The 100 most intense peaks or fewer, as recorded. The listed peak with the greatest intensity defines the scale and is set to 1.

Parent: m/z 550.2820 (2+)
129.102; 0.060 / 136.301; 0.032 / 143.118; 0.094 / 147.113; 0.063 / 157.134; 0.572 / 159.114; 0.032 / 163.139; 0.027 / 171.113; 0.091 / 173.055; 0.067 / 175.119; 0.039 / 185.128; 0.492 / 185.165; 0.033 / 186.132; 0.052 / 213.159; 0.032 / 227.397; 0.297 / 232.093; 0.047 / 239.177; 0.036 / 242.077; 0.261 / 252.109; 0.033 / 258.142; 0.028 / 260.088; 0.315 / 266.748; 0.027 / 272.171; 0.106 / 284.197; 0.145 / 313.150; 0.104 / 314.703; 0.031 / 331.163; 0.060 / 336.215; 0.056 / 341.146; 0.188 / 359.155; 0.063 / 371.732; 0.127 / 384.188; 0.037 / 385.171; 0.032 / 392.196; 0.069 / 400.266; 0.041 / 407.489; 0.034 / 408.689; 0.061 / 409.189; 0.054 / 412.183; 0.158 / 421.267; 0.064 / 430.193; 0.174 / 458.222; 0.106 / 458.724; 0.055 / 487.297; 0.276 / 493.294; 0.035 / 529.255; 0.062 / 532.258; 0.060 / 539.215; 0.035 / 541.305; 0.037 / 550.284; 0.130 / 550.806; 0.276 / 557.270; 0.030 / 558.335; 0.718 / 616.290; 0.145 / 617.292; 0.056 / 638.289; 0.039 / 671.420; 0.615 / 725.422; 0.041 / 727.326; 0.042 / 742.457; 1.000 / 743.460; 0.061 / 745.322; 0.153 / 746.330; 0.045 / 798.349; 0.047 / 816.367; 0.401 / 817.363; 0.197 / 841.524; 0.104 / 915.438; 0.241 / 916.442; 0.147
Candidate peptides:
#1 ALVAESHNMK | 99%
PTMs: none
Formula: C46H78N14O15S
Monoisotopic mass: 1098.5492 Da
Mass error: +0.2 ppm
Explained intensity: 34%
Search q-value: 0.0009
Protein: RNA polymerase-associated protein RTF1 homolog (RTF1, Q92541)
Species: Homo sapiens
Neutral mass: 1098.549 Da
Assigned peaks: 129.102 = y1-H2O; 147.113 = y1; 157.134 = a2; 185.128 = b2; 186.132 = b2 M+1; 284.197 = b3; 392.196 = y3; 408.689 = y7 2+; 409.189 = y7 2+ M+1; 458.222 = y8 2+; 458.724 = y8 2+ M+1; 529.255 = y4; 550.284 = prec 2+; 616.290 = y5; 617.292 = y5 M+1; 727.326 = y6-H2O; 798.349 = y7-H2O; 816.367 = y7; 817.363 = y7 M+1; 915.438 = y8; 916.442 = y8 M+1

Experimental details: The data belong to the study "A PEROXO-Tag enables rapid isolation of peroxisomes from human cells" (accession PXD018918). Taxonomy: Homo sapiens. Digestion was done with trypsin. For these measurements the instrument was Q Exactive HF-X.